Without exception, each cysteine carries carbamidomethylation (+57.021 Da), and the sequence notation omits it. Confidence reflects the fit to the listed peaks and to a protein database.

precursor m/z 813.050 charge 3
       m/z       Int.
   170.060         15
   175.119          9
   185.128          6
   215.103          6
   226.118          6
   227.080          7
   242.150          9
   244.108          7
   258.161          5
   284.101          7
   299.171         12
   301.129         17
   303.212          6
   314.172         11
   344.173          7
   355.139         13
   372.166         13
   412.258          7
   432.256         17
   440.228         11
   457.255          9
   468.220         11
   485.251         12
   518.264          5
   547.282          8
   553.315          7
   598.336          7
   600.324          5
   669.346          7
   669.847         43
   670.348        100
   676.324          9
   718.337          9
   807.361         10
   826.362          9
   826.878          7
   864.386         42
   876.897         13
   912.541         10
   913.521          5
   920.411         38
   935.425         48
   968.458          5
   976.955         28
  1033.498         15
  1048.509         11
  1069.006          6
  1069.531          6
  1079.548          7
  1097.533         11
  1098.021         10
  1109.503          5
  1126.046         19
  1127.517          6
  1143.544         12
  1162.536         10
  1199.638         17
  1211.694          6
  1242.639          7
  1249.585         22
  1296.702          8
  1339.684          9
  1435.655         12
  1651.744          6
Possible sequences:
#1 WGGALLSTSEWSNLAGMEDERK, 0.99
Theoretical neutral mass: 2436.1380 Da
Intensity explained: 54%
Bonds covered: 19 of 21
Protein: AAA family Cell division control ATPase (Partial match) (FRAAL5516, Q0REG1)
Organism: Frankia alni
Residues the ladder does not order: S9-E10, R21-K22
Ions assigned:
935.425 y(8)
864.386 y(7)
920.411 y(16)++
976.955 y(17)++
1249.585 y(11)
1126.046 y(21)++
301.129 b(3)
432.256 y(3)
1033.498 y(18)++
876.897 y(15)++
372.166 b(4)
1435.655 y(12)
485.251 b(5)
299.171 internal NLA
1097.533 y(20)++
1048.509 y(9)
468.220 y(8)++
1162.536 y(10)
807.361 y(6)
457.255 a(5)
242.150 internal GAL
676.324 y(5)
718.337 y(12)++
826.362 y(14)++
547.282 y(4)
344.173 a(4)
598.336 b(6)
244.108 b(2)
303.212 y(2)
1651.744 y(14)
185.128 internal AL
1069.006 y(19)++

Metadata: Taxon: Frankia alni. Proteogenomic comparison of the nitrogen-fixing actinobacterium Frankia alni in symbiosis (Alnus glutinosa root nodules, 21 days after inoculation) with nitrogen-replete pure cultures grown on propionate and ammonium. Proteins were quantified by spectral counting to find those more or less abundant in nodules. Sample details: strain: ACN14a. Enzyme: trypsin. Instrument of acquisition: Q Exactive HF.